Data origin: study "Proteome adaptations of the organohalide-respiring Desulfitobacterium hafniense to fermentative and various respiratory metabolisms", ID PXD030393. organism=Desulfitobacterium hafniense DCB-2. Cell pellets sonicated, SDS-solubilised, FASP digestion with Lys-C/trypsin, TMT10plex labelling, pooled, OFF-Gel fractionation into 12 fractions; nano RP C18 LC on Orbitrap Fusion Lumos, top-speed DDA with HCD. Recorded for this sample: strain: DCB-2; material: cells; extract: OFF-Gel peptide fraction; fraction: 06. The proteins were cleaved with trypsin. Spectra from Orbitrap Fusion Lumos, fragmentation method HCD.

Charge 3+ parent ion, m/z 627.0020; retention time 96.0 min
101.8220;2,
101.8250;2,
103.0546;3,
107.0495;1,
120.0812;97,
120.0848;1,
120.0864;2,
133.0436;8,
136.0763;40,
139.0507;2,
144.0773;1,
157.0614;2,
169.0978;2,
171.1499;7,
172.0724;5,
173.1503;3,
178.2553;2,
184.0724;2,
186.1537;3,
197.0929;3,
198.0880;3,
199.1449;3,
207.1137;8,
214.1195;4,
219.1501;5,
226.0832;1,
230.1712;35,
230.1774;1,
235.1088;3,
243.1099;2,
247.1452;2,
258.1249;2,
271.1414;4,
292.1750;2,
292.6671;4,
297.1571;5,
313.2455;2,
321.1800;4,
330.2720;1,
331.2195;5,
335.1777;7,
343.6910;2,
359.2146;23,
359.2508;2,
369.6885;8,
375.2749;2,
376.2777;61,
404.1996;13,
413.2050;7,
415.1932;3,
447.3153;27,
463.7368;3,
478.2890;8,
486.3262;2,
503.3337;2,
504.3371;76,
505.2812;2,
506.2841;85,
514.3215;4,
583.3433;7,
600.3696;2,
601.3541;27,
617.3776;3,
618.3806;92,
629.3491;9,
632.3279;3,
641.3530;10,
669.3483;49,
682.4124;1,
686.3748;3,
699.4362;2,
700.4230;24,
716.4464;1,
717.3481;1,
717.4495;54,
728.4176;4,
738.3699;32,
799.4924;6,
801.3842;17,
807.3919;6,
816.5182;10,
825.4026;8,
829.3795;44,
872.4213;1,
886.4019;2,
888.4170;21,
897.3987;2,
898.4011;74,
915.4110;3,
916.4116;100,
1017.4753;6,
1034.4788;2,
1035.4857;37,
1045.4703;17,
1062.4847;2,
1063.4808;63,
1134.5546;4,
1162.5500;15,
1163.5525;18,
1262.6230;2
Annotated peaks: 120.0812 (Imm-F), 133.0436 (Imm-C(cam)), 136.0763 (Imm-Y), 144.0773 (internal NG-CO), 171.1499 (internal VV-CO), 172.0724 (internal NG), 199.1449 (internal VV), 207.1137 (internal SF-CO), 214.1195 (internal VN), 219.1501 (internal FV-CO), 230.1712 (intact tag), 235.1088 (internal SF), 243.1099 (internal NGA), 247.1452 (internal FV), 271.1414 (internal VNG), 331.2195 (a1), 359.2146 (b1), 359.2508 (y1-NH3), 376.2777 (y1), 447.3153 (y2), 478.2890 (a2), 486.3262 (y3-H2O), 504.3371 (y3), 506.2841 (b2), 600.3696 (y4-H2O), 601.3541 (y4-NH3), 618.3806 (y4), 641.3530 (a3), 669.3483 (b3), 700.4230 (y5-NH3), 717.4495 (y5), 799.4924 (y6-NH3), 801.3842 (a4), 816.5182 (y6), 829.3795 (b4), 888.4170 (a5), 898.4011 (b5-H2O), 916.4116 (b5), 1035.4857 (a6), 1045.4703 (b6-H2O), 1063.4808 (b6), 1134.5546 (a7), 1162.5500 (b7), 1163.5525 (b7+i)
Peptide: [TMT6plex]-EFYC[Carbamidomethyl]SFVVNGAK[TMT6plex]
Certainty: 99%
Mods: a TMT 6/10/11-plex tag on the N-terminus, carbamidomethylation on C4 and a TMT 6/10/11-plex tag on K12
Chemical formula: C81[13C]8H133N17[15N]2O23S
Share of listed intensity explained: 85%
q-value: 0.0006
Protein match: Succinate--CoA ligase (ADP-forming) (Dhaf_3089, B8G051)
Protein's organism: Desulfitobacterium hafniense
Order not fixed by the main ion series: none